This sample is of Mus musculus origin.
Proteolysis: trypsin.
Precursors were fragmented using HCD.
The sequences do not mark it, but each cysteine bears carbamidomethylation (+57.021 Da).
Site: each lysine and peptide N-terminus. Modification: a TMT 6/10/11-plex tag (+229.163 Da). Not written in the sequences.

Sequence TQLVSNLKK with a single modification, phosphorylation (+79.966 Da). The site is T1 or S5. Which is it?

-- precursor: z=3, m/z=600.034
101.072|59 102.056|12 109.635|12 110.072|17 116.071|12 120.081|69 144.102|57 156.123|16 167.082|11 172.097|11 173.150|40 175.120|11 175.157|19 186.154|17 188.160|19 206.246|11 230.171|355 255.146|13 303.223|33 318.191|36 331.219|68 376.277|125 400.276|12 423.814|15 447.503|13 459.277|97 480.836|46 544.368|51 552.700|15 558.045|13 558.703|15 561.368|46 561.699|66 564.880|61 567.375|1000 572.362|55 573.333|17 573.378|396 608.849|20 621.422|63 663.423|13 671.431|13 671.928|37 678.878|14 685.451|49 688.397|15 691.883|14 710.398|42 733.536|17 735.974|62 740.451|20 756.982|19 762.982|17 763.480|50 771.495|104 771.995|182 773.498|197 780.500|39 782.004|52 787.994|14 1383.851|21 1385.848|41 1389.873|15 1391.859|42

The location is S5: TQLVS(ph)NLKK. Fits S5, not T1: b1 at 331.219, b2 at 459.277 and b3 at 572.362.

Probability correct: 99%
Labelled peaks: y1 +K (376.277); y2 +K (733.536); y3 2+ +L (423.814); y4 2+ +N (480.836); b1 +T (331.219); b2 +Q (459.277); b3 +L (572.362); b4 +V (671.431); y6-H3PO4 2+ (564.880); y7-H3PO4 2+ (621.422); y8-H3PO4 2+ (685.451); b5-H3PO4 (740.451); a1 (303.223); a3 (544.368); p-H3PO4 3+ (567.375); immonium Q (101.072); whole tag (230.171)